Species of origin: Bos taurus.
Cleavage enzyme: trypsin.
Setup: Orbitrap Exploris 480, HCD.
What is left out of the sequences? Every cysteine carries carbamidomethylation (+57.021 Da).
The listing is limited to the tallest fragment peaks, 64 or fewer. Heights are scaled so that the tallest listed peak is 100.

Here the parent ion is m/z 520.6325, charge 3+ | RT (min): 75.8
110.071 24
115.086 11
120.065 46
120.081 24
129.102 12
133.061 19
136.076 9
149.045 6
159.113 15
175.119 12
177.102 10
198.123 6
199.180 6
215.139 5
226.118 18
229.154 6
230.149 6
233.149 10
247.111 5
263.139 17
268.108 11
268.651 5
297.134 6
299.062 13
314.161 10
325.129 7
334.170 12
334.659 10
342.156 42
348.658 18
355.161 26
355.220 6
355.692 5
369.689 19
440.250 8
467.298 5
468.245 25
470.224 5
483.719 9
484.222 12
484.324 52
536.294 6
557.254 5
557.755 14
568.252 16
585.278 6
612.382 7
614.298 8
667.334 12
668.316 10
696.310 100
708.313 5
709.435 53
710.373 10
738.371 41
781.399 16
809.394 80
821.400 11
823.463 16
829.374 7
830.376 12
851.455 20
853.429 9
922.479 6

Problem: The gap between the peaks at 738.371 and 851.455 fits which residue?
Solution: The residue mass of leucine or isoleucine (L/I) is 113.084, which matches the gap of 113.084.

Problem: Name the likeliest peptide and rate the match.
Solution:
#1 HRLEMALPQPVIR | high, 99%

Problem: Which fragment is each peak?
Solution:
| m/z | ion |
|---|---|
| 110.071 | imm(H) |
| 175.119 | y1 |
| 268.651 | b4^2 |
| 334.170 | b5^2 |
| 355.220 | y6^2 |
| 369.689 | b6^2 |
| 467.298 | y4-17 |
| 484.324 | y4 |
| 536.294 | b4 |
| 612.382 | y5 |
| 667.334 | b5 |
| 709.435 | y6 |
| 710.373 | a6 |
| 738.371 | b6 |
| 823.463 | a7 |
| 851.455 | b7 |

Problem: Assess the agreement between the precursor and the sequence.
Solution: Theoretical m/z 520.6328; mass error -0.6 ppm.

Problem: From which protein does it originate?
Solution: Cyclic nucleotide-gated channel beta-1 (CNGB1, Q28181), residues 261 to 273; number of other genes with the same peptide: 1.

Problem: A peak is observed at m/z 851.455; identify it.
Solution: The peak at m/z 851.455 is the ion b7, which here means the first 7 residues (HRLEMAL), charge 1+.

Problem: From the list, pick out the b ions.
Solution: b4, b5, b6 and b7.